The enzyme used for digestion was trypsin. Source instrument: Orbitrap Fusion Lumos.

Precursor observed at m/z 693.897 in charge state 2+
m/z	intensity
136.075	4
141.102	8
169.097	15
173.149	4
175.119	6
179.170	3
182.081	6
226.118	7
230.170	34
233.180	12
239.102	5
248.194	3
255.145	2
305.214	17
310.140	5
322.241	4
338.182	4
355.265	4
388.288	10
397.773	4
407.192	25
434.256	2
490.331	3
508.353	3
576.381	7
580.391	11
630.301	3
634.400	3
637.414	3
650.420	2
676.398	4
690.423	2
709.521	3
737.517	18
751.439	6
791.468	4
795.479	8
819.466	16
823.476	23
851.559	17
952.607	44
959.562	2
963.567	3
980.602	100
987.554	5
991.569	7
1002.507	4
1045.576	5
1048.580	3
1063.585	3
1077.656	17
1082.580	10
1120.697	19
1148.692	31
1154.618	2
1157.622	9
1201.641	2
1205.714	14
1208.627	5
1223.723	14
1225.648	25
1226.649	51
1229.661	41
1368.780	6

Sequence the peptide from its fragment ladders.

At charge 2+, a precursor m/z of 693.897 gives a neutral mass of 1385.779 Da.

y fragments, read from the C-terminus, starting with one water and one proton (19.018):
y1 182.081: +163.063 = Y
y2 239.102: +57.021 = G
y3 310.140: +71.038 = A
y4 407.192: +97.052 = P
Going from the last y ion to the whole peptide (MH+): 979.59 = a gap of unknown composition

b ions read from the N-terminal end; the starting point is a proton (1.007):
b1 737.517: +736.510 = K(+304.21) with the terminal +304.21
b? 851.559: +114.042 = a gap consistent with N, or G + G
b? 980.602: +129.043 = E
b? 1077.656: +97.054 = P
b? 1148.692: +71.036 = A
b? 1205.714: +57.022 = G
MH+ minus water minus the last b ion: 163.06 = Y

Result: [TMTpro]-K[TMTpro]<gap 114.042>EPAGY, incomplete where a mass is shown.

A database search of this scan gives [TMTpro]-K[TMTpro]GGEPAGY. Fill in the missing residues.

114.042 Da is GG, whose residues add up to 114.043.
Calculated mass 1385.780 Da; observed 1385.779 Da.

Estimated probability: 99%
Annotated peaks:
imm(Y): 136.075
y_1+: 182.081
int(PAG): 226.118
y_2+: 239.102
whole tag: 305.214
y_3+: 310.140
y_4+: 407.192
a_1+: 709.521
b_1+: 737.517
b_3+: 851.559
a_4+: 952.607
b_4-NH3+: 963.567
b_4+: 980.602
b_5+: 1077.656
a_6+: 1120.697
b_6+: 1148.692
b_7+: 1205.714